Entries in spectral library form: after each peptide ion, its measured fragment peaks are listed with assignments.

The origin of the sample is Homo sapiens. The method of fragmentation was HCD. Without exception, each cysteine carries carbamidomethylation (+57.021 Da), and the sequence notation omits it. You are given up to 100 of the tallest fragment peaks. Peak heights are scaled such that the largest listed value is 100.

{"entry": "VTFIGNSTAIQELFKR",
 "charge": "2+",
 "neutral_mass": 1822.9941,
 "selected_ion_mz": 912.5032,
 "mz": [120.081, 129.102, 171.113, 171.149, 173.129, 175.119, 183.113, 199.144, 201.123, 204.134, 221.128, 231.112, 233.165, 240.135, 249.123, 257.161, 258.144, 261.160, 268.166, 276.171, 285.158, 286.175, 303.170, 303.214, 318.179, 325.115, 330.181, 344.195, 348.191, 362.207, 367.233, 372.190, 387.203, 401.218, 403.197, 413.177, 414.161, 419.229, 432.224, 433.279, 450.282, 461.275, 500.287, 518.298, 526.265, 527.247, 544.273, 563.365, 587.321, 596.839, 597.300, 615.322, 632.338, 645.345, 653.858, 664.860, 673.859, 682.369, 692.408, 730.403, 738.914, 802.464, 803.441, 812.447, 820.467, 862.972, 873.443, 903.998, 916.530, 933.550, 987.565, 1004.588, 1013.475, 1061.529, 1087.625, 1088.615, 1105.636, 1174.656, 1175.647, 1192.667, 1272.664, 1289.683, 1306.710, 1319.710, 1326.681, 1327.695, 1328.703, 1329.681, 1345.722, 1346.707, 1363.731, 1374.707, 1439.761, 1450.930, 1459.802, 1460.786, 1476.817, 1606.855, 1623.888, 1725.919],
 "h": [43, 3, 1, 1, 10, 13, 15, 2, 16, 1, 8, 1, 19, 2, 11, 1, 1, 5, 2, 1, 5, 3, 1, 5, 3, 1, 65, 1, 13, 2, 1, 2, 3, 1, 1, 2, 1, 3, 2, 4, 8, 3, 1, 2, 1, 1, 1, 8, 2, 2, 1, 2, 1, 1, 3, 1, 2, 7, 7, 2, 6, 1, 3, 3, 22, 2, 1, 2, 1, 18, 1, 21, 2, 1, 1, 1, 23, 2, 2, 28, 1, 5, 22, 1, 1, 2, 3, 1, 3, 14, 100, 1, 2, 1, 4, 2, 20, 2, 7, 1],
 "assignment": ["imm(F)", "", "IG internal", "", "a2", "y1", "b2-18", "", "b2", "", "TF-28 internal", "TF-18 internal", "FI-28 internal", "", "TF internal", "", "", "FI internal", "TAI-18 internal", "FK internal", "", "TAI internal", "", "y2", "FIG internal", "", "b3-18", "TFI-18 internal", "b3", "TFI internal", "", "IGNS internal", "", "", "", "", "", "TFIG internal", "FIGN internal", "a4", "y3", "b4", "b5-18", "b5", "", "", "", "y4", "", "y10^2", "", "", "b6", "y11-17^2", "y11^2", "", "y12-17^2", "y12^2", "y5", "y13-17^2", "y13^2", "y6-18", "y6-17", "y14^2", "y6", "y15^2", "b9-18", "precursor-17^2", "y7-17", "y7", "y8-17", "y8", "", "", "y9-18", "y9-17", "y9", "y10-18", "y10-17", "y10", "", "y11-17", "y11", "", "", "", "", "", "y12-18", "y12-17", "y12", "", "", "", "y13-17", "", "y13", "y14-17", "y14", ""]}
Reliability: 99%